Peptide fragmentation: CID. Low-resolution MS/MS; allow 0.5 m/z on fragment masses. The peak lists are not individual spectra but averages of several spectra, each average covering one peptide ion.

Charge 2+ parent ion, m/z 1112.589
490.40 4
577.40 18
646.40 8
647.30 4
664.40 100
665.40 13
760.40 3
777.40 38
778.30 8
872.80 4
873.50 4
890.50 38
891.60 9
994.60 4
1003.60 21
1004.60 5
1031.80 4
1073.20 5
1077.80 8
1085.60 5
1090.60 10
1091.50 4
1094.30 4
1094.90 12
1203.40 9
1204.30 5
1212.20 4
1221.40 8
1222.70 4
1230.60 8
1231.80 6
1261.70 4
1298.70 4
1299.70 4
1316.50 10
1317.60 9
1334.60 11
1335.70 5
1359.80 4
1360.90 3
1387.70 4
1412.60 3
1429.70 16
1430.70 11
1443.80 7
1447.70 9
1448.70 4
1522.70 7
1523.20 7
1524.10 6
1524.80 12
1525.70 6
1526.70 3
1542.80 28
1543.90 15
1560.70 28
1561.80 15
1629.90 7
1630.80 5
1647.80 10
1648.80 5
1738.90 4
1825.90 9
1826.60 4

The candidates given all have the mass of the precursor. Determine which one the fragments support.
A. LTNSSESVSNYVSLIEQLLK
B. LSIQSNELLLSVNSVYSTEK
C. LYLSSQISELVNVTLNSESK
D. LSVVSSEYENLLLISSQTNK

Which one? D, LSVVSSEYENLLLISSQTNK.

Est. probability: 99%
Labelled peaks:
ion	m/z
y4	490.40
y5	577.40
y6-H2O	646.40
y6	664.40
y6 iso1	665.40
y7-NH3	760.40
y7	777.40
y7 iso1	778.30
y8-NH3	873.50
y8	890.50
y8 iso1	891.60
b9	994.60
y9	1003.60
y9 iso1	1004.60
b10-H2O	1090.60
b11-H2O	1203.40
b11-H2O iso1	1204.30
b11	1221.40
y11	1230.60
b12-H2O	1316.50
b12	1334.60
b12 iso1	1335.70
y12	1359.80
y12 iso1	1360.90
b13-H2O	1429.70
b13	1447.70
b13 iso1	1448.70
y13	1522.70
b14-H2O	1542.80
b14	1560.70
b14 iso1	1561.80
b15-H2O	1629.90
b15	1647.80
b15 iso1	1648.80
y15	1738.90
y16	1825.90